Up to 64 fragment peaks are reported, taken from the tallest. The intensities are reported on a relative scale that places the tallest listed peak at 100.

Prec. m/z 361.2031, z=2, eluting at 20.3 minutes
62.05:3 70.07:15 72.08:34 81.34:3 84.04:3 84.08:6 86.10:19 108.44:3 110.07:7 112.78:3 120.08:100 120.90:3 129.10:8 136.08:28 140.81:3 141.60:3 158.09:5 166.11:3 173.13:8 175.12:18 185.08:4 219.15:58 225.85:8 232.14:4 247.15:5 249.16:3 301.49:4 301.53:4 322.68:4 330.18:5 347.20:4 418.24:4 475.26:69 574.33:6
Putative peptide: FVGAATR, 99%
Molecular formula: C32H52N10O9; Calculated monoisotopic mass: 720.3919 Da; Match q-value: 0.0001; From protein: SpoIIE family protein phosphatase (OGH68_23625, A0ABY6IDY9); Position in protein: 73-79; Species: Streptomyces peucetius; Neutral mass: 720.392 Da; Order not fixed by the main ion series: A5-T6
Identified fragments:
62.05 3 n/a
70.07 15 n/a
72.08 34 imm(V)
81.34 3 n/a
84.04 3 n/a
84.08 6 n/a
86.10 19 n/a
108.44 3 n/a
110.07 7 n/a
112.78 3 n/a
120.08 100 imm(F)
120.90 3 n/a
129.10 8 n/a
136.08 28 n/a
140.81 3 n/a
141.60 3 n/a
158.09 5 y1-NH3
166.11 3 n/a
173.13 8 n/a
175.12 18 y1
185.08 4 n/a
219.15 58 a2
225.85 8 n/a
232.14 4 n/a
247.15 5 b2
249.16 3 n/a
301.49 4 n/a
301.53 4 n/a
322.68 4 n/a
330.18 5 y3-NH3
347.20 4 y3
418.24 4 y4
475.26 69 y5
574.33 6 y6

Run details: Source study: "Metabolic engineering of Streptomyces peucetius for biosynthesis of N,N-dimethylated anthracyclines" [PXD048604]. The sample analysed here came from Streptomyces peucetius subsp. caesius. Cleaved with trypsin. Instrument: Q Exactive HF, HCD.